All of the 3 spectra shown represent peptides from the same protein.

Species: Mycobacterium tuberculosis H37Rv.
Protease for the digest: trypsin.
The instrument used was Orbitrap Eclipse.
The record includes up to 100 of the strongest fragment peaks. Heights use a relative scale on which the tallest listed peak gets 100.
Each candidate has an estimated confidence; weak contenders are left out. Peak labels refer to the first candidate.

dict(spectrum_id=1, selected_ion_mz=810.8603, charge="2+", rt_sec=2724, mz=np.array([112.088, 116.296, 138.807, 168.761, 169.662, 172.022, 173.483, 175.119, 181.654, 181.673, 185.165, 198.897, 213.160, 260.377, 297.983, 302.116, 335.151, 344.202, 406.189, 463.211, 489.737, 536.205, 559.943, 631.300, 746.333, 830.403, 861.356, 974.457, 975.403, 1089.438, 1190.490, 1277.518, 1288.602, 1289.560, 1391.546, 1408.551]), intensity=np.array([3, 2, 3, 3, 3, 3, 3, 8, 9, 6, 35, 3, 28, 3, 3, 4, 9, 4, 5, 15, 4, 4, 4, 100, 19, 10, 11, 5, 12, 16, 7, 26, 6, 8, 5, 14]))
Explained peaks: R-NH3 immonium = 112.088; y_1 = 175.119; a_2 = 185.165; b_2 = 213.160; y_2 = 335.151; b_3 = 344.202; y_3 = 406.189; y_4 = 463.211; y_6 = 631.300; y_7 = 746.333; y_8 = 861.356; y_9 = 975.403; y_10 = 1089.438; y_11 = 1190.490; y_12 = 1277.518; y_13-NH3 = 1391.546; y_13 = 1408.551
Peptide matches: {"IVMSTNNDDPAGAC[Carbamidomethyl]R": 0.99}

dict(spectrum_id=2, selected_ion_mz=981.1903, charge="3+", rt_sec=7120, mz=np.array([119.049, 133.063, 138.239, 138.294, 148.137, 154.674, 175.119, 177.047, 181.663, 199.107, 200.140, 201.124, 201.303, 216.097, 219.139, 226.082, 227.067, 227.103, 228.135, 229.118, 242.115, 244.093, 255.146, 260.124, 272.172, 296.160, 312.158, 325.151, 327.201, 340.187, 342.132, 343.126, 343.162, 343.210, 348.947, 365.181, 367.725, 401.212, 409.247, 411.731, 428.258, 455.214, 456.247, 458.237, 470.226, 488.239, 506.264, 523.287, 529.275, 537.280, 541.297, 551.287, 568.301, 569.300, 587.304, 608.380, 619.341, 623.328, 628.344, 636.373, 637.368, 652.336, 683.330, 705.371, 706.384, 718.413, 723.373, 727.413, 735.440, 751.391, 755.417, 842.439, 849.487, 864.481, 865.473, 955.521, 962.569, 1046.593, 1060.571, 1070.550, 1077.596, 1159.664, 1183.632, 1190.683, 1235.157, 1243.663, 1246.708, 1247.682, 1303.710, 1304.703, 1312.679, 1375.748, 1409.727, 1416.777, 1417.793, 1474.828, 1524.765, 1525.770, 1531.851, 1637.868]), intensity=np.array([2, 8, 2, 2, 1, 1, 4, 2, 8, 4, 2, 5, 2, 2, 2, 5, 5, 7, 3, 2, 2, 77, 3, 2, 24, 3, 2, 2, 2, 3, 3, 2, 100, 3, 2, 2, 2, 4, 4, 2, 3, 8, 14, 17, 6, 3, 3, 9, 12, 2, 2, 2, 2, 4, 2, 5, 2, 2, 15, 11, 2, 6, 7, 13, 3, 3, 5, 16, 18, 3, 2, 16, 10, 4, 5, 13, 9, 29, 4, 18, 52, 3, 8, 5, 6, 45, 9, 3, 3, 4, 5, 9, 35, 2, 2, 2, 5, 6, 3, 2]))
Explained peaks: y_1 = 175.119; PT internal = 199.107; QV-CO internal = 200.140; LD-CO internal = 201.124; a_2 = 216.097; b_2-H2O = 226.082; b_2-NH3 = 227.067; PE internal = 227.103; QV internal = 228.135; LD internal = 229.118; b_2 = 244.093; y_2-NH3 = 255.146; y_2 = 272.172; PPT internal = 296.160; b_3-H2O = 325.151; NLV internal = 327.201; PEI internal = 340.187; DPE internal = 342.132; b_3 = 343.162; y_3 = 401.212; IPPT internal = 409.247; LDPE internal = 455.214; b_4 = 456.247; y_4 = 458.237; PPTLN internal = 523.287; y_5 = 529.275; PEIDL internal = 568.301; y_6 = 628.344; PPTLNL internal = 636.373; PEIDLD internal = 683.330; y_13++ = 705.371; y_7 = 727.413; b_7 = 751.391; y_8 = 842.439; b_8 = 864.481; y_9 = 955.521; y_10 = 1070.550; y_11 = 1183.632; b_11 = 1190.683; y_23-NH3++ = 1235.157; y_23++ = 1243.663; y_12 = 1312.679; y_13 = 1409.727; b_13 = 1417.793; y_14 = 1524.765; y_14 M+1 = 1525.770
Peptide matches: {"DQVIPPTLNLVNLDPEIDLDVVAGEPR": 0.85, "DQVIPPTLNVLNLDPEIDLDVVAGEPR": 0.10}

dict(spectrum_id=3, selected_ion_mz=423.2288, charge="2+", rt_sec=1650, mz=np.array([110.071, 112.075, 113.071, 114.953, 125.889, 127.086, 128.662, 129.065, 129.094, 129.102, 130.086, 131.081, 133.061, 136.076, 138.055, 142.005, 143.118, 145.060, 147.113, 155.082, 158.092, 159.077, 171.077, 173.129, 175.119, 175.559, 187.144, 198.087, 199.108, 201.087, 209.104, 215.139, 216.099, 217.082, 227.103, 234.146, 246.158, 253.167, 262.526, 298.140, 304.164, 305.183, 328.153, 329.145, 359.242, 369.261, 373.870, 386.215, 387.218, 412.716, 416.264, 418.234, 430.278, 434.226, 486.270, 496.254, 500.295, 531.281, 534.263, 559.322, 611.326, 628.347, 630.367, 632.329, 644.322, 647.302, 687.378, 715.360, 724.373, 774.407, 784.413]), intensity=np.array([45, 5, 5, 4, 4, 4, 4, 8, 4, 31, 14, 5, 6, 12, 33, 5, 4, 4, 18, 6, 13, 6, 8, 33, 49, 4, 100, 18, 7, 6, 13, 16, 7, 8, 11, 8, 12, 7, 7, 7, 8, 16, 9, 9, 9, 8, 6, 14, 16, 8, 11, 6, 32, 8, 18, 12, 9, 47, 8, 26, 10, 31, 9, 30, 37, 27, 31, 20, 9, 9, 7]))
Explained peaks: a_2 = 131.081; y_1-NH3 = 158.092; b_2 = 159.077; y_1 = 175.119; b_3-H2O = 198.087; b_3 = 216.099; y_2 = 246.158; GAEA internal = 329.145; y_3 = 359.242; y_4 = 430.278; y_5 = 559.322; y_6 = 630.367; y_7 = 687.378; y_8 = 774.407
Peptide matches: {"ASGAEAIAR": 0.99}

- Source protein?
  3-oxoacyl-[acyl-carrier-protein] synthase 2 (kasB, P9WQD7).

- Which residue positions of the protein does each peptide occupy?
  ASGAEAIAR (171-179), IVMSTNNDDPAGACR (214-228), DQVIPPTLNLVNLDPEIDLDVVAGEPR (365-391).

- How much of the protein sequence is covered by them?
  Covered residues: 51/417 (12%).